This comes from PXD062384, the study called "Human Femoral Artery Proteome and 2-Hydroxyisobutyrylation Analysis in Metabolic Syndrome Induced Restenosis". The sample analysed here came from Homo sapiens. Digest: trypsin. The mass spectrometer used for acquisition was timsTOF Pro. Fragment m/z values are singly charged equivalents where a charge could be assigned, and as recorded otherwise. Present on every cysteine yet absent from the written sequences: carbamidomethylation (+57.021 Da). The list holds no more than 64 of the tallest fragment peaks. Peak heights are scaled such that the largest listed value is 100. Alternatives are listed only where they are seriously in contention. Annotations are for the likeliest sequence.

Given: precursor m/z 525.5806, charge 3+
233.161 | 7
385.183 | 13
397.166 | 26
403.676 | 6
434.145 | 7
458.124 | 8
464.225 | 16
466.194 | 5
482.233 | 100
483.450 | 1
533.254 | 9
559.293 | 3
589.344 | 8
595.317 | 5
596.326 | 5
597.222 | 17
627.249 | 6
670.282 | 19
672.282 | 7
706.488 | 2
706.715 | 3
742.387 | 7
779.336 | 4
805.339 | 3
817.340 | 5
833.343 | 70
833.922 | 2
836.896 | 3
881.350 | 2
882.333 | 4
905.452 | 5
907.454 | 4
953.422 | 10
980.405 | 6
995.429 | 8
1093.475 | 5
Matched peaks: 482.233 y5, 833.343 b6, 397.166 b3, 670.282 b5, 464.225 y5-H2O, 385.183 y4, 458.124 internal HCC, 742.387 y7, 980.405 b7, 905.452 y8, 595.317 y6
Proposed peptide: VHCCLYFIPATGH 0.99
Elemental formula: C71H103N19O18S2 | Theoretical neutral mass: 1573.7170 Da | Matched intensity: 67% | Bond coverage: 6 of 12 | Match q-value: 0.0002 | Protein: Septin-9 (SEPTIN9, Q9UHD8) | Protein's organism: Homo sapiens | Peptide ends: one end was not made by the enzyme